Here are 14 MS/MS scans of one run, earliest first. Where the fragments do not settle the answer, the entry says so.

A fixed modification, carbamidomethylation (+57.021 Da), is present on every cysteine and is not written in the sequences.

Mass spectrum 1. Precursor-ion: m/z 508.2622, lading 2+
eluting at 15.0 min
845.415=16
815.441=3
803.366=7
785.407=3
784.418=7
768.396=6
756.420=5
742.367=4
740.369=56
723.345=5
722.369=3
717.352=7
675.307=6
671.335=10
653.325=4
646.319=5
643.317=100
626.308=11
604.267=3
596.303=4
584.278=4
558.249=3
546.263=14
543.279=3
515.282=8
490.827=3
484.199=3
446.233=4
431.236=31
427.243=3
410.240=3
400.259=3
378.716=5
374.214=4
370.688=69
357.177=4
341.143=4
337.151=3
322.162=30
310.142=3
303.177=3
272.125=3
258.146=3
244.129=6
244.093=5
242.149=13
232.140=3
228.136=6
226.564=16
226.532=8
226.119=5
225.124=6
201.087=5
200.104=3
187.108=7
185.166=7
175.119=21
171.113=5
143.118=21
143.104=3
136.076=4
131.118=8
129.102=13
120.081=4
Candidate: AVGAAAEAAER (confidence 85%); or something unlisted (confidence 15%)
Theoretical neutral mass: 1014.5094 Da | Mass error: +0.4 ppm | Cleavages seen: 6 of 10 | Residues the ladder does not order: A1-V2, A6-E7, A8-E10
Matched peaks:
mz,ion
143.12,a2
171.11,b2
175.12,y1
228.14,b3
446.23,y4
558.25,y5-NH3
646.32,y6
717.35,y7
845.42,y9

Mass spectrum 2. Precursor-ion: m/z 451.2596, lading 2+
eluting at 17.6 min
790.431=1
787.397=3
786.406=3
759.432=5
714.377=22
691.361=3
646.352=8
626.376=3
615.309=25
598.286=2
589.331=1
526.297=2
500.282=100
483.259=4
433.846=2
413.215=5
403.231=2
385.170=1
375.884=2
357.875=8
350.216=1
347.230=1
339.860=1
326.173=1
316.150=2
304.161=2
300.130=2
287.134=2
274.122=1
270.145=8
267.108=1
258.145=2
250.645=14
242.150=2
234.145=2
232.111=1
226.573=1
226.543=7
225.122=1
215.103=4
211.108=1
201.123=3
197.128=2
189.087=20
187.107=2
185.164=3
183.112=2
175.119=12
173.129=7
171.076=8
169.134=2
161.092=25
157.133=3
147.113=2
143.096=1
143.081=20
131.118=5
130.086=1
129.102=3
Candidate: AALGNQISK (confidence 90%)
Theoretical neutral mass: 900.5029 Da | Mass error: +2.0 ppm | Cleavages seen: 6 of 8 | Residues the ladder does not order: N5-Q6
Matched peaks:
mz,ion
129.10,y1-H2O
130.09,y1-NH3
143.08,b2
147.11,y1
234.15,y2
347.23,y3
589.33,y5
646.35,y6
759.43,y7
Likely co-fragmented peptide: STVDPVER, charge 2, m/z 451.73; its peaks: y1 175.12, b2 189.09, y2 304.16, y3 403.23, y4 500.28, y5 615.31, y6 714.38

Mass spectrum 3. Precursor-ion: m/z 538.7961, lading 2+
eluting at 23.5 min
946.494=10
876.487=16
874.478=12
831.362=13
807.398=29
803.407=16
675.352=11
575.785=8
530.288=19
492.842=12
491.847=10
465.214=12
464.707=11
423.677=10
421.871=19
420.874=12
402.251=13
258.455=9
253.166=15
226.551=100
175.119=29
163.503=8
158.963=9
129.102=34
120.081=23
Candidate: LRFEEQVR (confidence 95%)
Theoretical neutral mass: 1075.5774 Da | Mass error: +0.2 ppm | Cleavages seen: 4 of 7 | Residues the ladder does not order: L1-R2, F3-E5
Matched peaks:
mz,ion
120.08,imm. F
175.12,y1
253.17,b2-NH3
402.25,y3
530.29,parent-NH3++
675.35,b5
803.41,b6
807.40,y6

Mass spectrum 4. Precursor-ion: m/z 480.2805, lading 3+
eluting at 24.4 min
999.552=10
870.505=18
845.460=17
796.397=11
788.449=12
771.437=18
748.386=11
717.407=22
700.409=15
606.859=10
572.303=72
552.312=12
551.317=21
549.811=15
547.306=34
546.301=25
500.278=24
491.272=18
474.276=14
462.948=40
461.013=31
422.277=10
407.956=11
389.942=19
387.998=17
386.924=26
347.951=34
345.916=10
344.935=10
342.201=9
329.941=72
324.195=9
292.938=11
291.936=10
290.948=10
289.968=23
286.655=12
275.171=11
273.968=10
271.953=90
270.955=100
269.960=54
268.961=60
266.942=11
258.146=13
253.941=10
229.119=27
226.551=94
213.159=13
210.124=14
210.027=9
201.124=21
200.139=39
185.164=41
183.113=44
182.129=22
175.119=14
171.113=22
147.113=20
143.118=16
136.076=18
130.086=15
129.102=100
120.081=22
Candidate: QVIVEVAKPAEQK (confidence 99%)
Theoretical neutral mass: 1437.8191 Da | Mass error: +0.4 ppm | Cleavages seen: 8 of 12 | Residues the ladder does not order: Q1-I3, P9-E11
Matched peaks:
mz,ion
129.10,y1-H2O
130.09,y1-NH3
147.11,y1
200.14,a2
210.12,b2-H2O
258.15,y2-NH3
275.17,y2
286.66,y5++
324.20,b3-NH3
342.20,internal IVE
422.28,b4-H2O
474.28,parent-H2O+++
491.27,y9-H2O++
500.28,y9++
549.81,y10++
551.32,b5-H2O
552.31,b5-NH3
572.30,y5
700.41,y6
771.44,y7
870.51,y8
999.55,y9

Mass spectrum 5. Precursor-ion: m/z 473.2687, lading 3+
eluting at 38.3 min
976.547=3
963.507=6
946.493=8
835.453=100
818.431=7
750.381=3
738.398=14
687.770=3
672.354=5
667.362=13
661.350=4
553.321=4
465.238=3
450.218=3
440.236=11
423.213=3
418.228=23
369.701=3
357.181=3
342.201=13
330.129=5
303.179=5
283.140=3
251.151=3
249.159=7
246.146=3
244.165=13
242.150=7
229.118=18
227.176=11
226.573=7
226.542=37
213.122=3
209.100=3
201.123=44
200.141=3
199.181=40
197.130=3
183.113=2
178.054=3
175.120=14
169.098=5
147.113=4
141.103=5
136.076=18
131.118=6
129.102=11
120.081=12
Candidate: ILDIQPANIHQR (confidence 99%)
Theoretical neutral mass: 1416.7837 Da | Mass error: +0.4 ppm | Cleavages seen: 10 of 11 | Residues the ladder does not order: none
Matched peaks:
mz,ion
141.10,internal PA-CO
169.10,internal PA
175.12,y1
199.18,a2
201.12,internal LD-CO
227.18,b2
229.12,internal LD
242.15,internal IQ
251.15,internal IH
283.14,internal PAN
303.18,y2
342.20,b3
369.70,y6++
418.23,y7++
423.21,y3-NH3
440.24,y3
553.32,y4
667.36,y5
738.40,y6
818.43,y7-NH3
835.45,y7
946.49,y8-NH3
963.51,y8

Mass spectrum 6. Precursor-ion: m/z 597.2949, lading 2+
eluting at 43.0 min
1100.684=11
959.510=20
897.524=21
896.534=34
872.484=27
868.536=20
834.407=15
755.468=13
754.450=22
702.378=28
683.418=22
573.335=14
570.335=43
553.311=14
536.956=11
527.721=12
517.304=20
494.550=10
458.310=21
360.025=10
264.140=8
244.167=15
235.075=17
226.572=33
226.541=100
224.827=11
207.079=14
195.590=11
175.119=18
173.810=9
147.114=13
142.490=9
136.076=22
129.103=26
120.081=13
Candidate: M[Oxidation]SSGIEDAVLR (confidence 99%)
Theoretical neutral mass: 1192.5758 Da | Mass error: -0.5 ppm | Cleavages seen: 6 of 10 | Residues the ladder does not order: M1-S2, G4-I5, A8-L10
Matched peaks:
mz,ion
175.12,y1
207.08,a2
235.08,b2
458.31,y4
573.34,y5
702.38,y6
872.48,y8
959.51,y9

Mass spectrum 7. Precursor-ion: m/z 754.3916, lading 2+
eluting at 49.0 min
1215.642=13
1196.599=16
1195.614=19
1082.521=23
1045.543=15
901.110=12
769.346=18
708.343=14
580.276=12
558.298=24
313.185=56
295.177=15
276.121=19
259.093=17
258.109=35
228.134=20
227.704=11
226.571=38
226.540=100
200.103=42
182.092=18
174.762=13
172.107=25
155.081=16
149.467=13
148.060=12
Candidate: QAIIAIEHEGAVQE (confidence 90%)
Theoretical neutral mass: 1506.7678 Da | Mass error: +0.5 ppm | Cleavages seen: 6 of 13 | Residues the ladder does not order: Q1-A2, A5-E7, H8-V12
Matched peaks:
mz,ion
148.06,y1
172.11,a2
182.09,b2-H2O
200.10,b2
228.13,internal VQ
258.11,y2-H2O
259.09,y2-NH3
276.12,y2
295.18,b3-H2O
313.19,b3
558.30,b11-H2O++
769.35,y7
1045.54,b10-NH3
1082.52,y10
1195.61,y11
1215.64,b12-NH3

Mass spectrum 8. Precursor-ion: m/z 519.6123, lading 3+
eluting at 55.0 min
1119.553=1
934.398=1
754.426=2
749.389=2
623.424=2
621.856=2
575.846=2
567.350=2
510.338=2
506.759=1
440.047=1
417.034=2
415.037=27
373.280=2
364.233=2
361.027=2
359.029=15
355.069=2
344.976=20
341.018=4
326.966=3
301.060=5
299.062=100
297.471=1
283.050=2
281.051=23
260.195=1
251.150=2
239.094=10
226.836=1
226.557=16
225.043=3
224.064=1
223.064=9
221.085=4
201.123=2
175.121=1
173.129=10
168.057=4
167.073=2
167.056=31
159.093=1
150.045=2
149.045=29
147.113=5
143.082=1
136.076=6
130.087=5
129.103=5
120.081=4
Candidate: DGSFHYVQIHLIK (confidence 90%)
Theoretical neutral mass: 1555.8147 Da | Mass error: +0.2 ppm | Cleavages seen: 6 of 12 | Residues the ladder does not order: D1-F4, H5-Q8
Matched peaks:
mz,ion
120.08,imm. F
129.10,y1-H2O
130.09,y1-NH3
136.08,imm. Y
147.11,y1
260.20,y2
373.28,y3
510.34,y4
575.85,y9++
623.42,y5
934.40,b8

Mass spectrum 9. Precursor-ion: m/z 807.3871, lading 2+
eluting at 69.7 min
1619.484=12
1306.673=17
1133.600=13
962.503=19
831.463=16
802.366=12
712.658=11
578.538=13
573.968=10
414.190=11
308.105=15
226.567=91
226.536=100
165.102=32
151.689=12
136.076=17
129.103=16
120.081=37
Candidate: FCSSGLMAVTDIANK (confidence 60%); or something unlisted (confidence 40%)
Matched peaks:
mz,ion
120.08,imm. F
129.10,y1-H2O
308.11,b2
831.46,y8
962.50,y9
1306.67,y13

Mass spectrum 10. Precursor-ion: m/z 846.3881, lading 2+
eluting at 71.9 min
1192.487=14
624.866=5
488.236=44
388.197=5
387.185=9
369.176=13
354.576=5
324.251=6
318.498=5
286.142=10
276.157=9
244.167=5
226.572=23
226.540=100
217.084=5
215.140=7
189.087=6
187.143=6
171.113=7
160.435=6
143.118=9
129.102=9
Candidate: GLDTIEDDMTLPDEK (confidence 90%)
Theoretical neutral mass: 1690.7607 Da | Mass error: +0.5 ppm | Cleavages seen: 6 of 14 | Residues the ladder does not order: G1-L2, E6-L11, P12-D13, E14-K15
Matched peaks:
mz,ion
129.10,y1-H2O
143.12,a2
171.11,b2
276.16,y2
286.14,b3
369.18,b4-H2O
387.19,b4
488.24,y4
1192.49,y10

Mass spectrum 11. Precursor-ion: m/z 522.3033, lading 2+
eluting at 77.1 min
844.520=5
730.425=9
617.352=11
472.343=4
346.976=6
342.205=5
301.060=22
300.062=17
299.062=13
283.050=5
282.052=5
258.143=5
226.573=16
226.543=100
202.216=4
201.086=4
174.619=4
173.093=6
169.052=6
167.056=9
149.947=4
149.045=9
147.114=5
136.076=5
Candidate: EAIIDLLEK (confidence 85%); or EAILDLLEK (confidence 5%)
Leucine and isoleucine cannot be told apart here.
Theoretical neutral mass: 1042.5910 Da | Mass error: +1.0 ppm | Cleavages seen: 4 of 8 | Residues the ladder does not order: E1-A2, D5-E8
Matched peaks (best match):
mz,ion
147.11,y1
173.09,a2
201.09,b2
258.14,y2-H2O
617.35,y5
730.43,y6

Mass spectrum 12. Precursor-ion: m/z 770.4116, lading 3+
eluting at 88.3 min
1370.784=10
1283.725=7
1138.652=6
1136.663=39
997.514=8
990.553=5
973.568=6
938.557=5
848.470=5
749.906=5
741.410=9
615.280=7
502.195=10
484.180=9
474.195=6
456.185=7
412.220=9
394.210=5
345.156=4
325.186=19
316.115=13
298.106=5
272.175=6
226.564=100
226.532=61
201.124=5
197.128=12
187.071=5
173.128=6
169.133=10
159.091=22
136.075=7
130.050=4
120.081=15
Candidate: EGEWIPVQSFPTTVHVELLK (confidence 90%)
Theoretical neutral mass: 2308.2103 Da | Mass error: +1.1 ppm | Cleavages seen: 9 of 19 | Residues the ladder does not order: E1-G2, P6-V7, P11-T12, T13-K20
Matched peaks:
mz,ion
120.08,imm. F
159.09,imm. W
187.07,b2
298.11,b3-H2O
316.12,b3
325.19,internal PVQ
412.22,internal PVQS
474.20,a4
484.18,b4-H2O
502.20,b4
615.28,b5
741.41,y13-NH3++
749.91,y13++
938.56,y8
1136.66,y10
1283.73,y11
1370.78,y12

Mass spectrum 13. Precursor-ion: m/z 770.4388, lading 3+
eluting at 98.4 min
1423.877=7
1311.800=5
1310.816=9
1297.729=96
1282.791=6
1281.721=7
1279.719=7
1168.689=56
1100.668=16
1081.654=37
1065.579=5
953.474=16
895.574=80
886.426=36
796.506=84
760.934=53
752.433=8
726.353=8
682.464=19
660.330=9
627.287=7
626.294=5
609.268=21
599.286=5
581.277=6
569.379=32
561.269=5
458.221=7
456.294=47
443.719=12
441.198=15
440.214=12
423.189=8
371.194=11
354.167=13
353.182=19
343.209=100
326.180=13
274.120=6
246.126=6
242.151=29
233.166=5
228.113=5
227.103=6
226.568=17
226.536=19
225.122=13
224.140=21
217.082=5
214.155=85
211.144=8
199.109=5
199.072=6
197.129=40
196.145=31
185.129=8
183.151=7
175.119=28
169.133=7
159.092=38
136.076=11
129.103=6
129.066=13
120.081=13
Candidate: FLNLVRPFLPILPEVSSPDR (confidence 90%)
Theoretical neutral mass: 2308.2943 Da | Mass error: +0.1 ppm | Cleavages seen: 6 of 19 | Residues the ladder does not order: F1-L9, P10-I11, P13-E14, S16-D19
Matched peaks:
mz,ion
120.08,imm. F
175.12,y1
233.17,a2
443.72,y8++
561.27,y5
660.33,y6
886.43,y8
1100.67,b9
1310.82,b11
1423.88,b12
Likely co-fragmented peptide: QIESWVNLLLPAR, charge 2, m/z 769.94; its peaks: b2 242.15, y3 343.21, b3 371.19, y4 456.29, y5 569.38, y6 682.46, y7 796.51, y8 895.57, y9 1081.65, y10 1168.69, y11 1297.73

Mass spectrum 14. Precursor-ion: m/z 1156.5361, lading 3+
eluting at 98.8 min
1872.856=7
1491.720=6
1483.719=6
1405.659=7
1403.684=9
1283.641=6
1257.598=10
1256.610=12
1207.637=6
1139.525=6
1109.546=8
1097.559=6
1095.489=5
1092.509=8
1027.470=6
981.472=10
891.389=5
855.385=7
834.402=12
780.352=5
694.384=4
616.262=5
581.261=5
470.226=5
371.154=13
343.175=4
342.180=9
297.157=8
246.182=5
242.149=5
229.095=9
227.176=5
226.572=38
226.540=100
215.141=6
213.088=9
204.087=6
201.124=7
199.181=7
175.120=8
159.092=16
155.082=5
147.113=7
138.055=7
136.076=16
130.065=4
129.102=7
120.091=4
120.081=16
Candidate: NNLWDWQSLQPDVGPDAQFFQFCDALEVK (confidence 90%)
Theoretical neutral mass: 3466.5928 Da | Mass error: -1.8 ppm | Cleavages seen: 9 of 28 | Residues the ladder does not order: W4-Q18, C23-E27
Matched peaks:
mz,ion
120.08,imm. F
129.10,y1-H2O
147.11,y1
159.09,imm. W
229.10,b2
246.18,y2
342.18,b3
581.26,internal PDVGPD
834.40,y7
981.47,y8
1092.51,y9-NH3
1109.55,y9
1139.53,b9-H2O
1256.61,y10
1403.68,y11

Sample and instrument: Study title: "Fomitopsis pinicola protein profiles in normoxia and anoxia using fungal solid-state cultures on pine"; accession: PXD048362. The origin of the sample is Fomitopsis pinicola. Digestion protease: trypsin. Note that the instrument was Orbitrap Exploris 480.